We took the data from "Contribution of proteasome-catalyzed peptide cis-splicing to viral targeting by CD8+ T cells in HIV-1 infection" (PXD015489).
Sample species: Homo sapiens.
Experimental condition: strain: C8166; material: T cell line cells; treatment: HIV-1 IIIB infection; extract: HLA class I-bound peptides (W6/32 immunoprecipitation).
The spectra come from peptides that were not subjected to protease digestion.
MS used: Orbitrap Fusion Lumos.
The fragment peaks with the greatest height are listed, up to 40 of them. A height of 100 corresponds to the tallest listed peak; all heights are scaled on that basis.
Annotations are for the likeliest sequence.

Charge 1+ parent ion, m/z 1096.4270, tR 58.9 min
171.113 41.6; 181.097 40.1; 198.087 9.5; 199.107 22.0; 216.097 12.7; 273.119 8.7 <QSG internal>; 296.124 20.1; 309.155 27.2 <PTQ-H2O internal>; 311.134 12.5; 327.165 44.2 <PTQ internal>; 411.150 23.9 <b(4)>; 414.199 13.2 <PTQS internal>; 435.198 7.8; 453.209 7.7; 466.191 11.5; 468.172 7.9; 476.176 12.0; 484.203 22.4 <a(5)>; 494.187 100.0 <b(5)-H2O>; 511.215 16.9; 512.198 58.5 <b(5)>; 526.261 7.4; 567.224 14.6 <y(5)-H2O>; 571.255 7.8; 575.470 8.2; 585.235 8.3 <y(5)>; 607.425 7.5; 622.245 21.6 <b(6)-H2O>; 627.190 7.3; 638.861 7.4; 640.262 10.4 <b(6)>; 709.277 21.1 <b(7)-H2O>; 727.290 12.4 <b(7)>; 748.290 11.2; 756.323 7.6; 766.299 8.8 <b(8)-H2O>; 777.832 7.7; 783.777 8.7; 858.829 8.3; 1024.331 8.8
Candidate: (-17.03)-QSDPTQSGMY
Match confidence: good
Formula: C45H65N11O19S
Error: +1.7 ppm
Intensity explained: 55%
Source protein: HMG box-containing protein 1 (HBP1, O60381)
Taxon: Homo sapiens
Observed mass: 1095.420 Da